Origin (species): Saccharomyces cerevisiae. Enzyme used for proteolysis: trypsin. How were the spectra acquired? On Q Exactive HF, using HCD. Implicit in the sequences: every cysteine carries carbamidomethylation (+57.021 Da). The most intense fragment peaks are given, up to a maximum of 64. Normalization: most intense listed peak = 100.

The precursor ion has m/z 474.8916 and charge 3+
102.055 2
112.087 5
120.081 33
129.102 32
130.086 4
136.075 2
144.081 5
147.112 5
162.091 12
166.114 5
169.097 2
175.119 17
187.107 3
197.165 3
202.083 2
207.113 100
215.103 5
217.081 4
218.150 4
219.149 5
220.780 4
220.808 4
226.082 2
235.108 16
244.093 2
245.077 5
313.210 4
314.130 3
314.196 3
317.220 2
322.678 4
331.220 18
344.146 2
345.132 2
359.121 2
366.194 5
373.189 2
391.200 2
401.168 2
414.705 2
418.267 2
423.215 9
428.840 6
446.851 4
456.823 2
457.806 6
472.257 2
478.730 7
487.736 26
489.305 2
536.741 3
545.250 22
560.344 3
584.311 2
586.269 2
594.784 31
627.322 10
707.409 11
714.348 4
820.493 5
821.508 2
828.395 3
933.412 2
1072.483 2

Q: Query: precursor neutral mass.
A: 1421.653 Da [(m/z − 1.00728) × 3].

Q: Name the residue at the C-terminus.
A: Arginine (R)

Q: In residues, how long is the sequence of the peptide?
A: It has 12 residues.

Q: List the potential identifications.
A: SFVDENSPTDRR
Confidence: 99%

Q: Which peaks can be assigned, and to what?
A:
ion	m/z
a2	207.113
F immonium	120.081
y10++	594.784
y8++	487.736
y9++	545.250
y2	331.220
y1	175.119
b2	235.108
y5-NH3	627.322
y7++	423.215
y8-H2O++	478.730
internal VD	215.103
internal DE	245.077
y2++	166.114
R-NH3 immonium	112.087
y6++	366.194
y5++	322.678
y2-H2O	313.210
y6-NH3	714.348
internal TD	217.081
y7-NH3	828.395
y9-NH3++	536.741
y2-NH3	314.196
internal VD-CO	187.107
internal EN	244.093
y10-NH3++	586.269
internal DEN	359.121
E immonium	102.055
internal EN-H2O	226.082
y7-NH3++	414.705
internal VDE	344.146
internal SPTD	401.168
internal NS	202.083

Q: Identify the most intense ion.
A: That peak, m/z 207.113, is a2: the first 2 residues (SF), charge 1+, minus CO.

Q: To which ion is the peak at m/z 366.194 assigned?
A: m/z 366.194 is due to y6++, that is, the last 6 residues (SPTDRR), charge 2+.

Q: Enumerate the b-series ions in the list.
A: b2.

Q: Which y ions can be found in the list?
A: y1, y2, y5, y6, y7, y8, y9 and y10.